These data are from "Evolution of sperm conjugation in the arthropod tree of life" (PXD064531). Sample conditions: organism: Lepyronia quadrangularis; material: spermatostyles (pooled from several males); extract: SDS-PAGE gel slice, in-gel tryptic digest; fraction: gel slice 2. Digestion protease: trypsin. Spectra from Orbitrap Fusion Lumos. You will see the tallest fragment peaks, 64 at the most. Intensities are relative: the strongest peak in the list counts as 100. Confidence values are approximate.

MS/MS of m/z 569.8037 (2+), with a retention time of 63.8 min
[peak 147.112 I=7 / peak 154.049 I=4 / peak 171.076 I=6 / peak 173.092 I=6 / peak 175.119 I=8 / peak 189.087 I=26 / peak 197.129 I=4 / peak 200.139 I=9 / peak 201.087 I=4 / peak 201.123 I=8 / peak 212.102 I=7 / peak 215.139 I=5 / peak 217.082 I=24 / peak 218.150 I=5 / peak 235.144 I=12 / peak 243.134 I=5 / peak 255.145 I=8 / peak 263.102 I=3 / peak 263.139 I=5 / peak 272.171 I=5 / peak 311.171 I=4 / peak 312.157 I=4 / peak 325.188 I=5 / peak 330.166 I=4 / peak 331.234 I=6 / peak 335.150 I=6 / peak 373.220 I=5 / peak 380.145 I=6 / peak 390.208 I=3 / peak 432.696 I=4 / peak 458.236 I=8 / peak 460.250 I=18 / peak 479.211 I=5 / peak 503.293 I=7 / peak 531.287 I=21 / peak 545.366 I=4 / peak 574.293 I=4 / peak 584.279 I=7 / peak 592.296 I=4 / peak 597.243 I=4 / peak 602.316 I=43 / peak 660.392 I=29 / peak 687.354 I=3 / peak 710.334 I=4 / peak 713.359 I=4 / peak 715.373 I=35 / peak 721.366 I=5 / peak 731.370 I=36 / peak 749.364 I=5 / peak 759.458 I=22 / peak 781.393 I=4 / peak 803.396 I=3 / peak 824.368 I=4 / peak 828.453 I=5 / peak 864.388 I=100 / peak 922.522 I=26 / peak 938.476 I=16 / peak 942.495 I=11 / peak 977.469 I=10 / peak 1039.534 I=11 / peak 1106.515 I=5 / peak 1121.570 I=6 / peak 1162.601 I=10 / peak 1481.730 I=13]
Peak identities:
m/z 147.112: y1+
m/z 218.150: y2+
m/z 331.234: y3+
m/z 545.366: y5+
m/z 660.392: y6+
m/z 759.458: y7+
m/z 922.522: y8+
m/z 217.082: b2+
m/z 380.145: b3+
m/z 479.211: b4+
m/z 200.139: y2-H2O+
m/z 201.123: y2-NH3+
m/z 189.087: a2+
m/z 312.157: internal-DTI-H2O
m/z 330.166: internal-DTI
Likeliest peptide: SEYVDTIIAK
Chance of being right: 99%
Next best: none
Mods: none | Precursor error: +1.0 ppm | Bonds covered: 7 of 9 | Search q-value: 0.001 | Measured neutral mass: 1137.593 Da | Order taken from the database: S1-E2, T6-I7
Another precursor seems to contribute: EKSKELEDM[Oxidation]AGEVAR, 3+, precursor 569.95. Ions: y1+ 175.119, y5+ 531.287, b5+ 602.316, y7+ 749.364, y8+ 864.388, y10+ 1106.515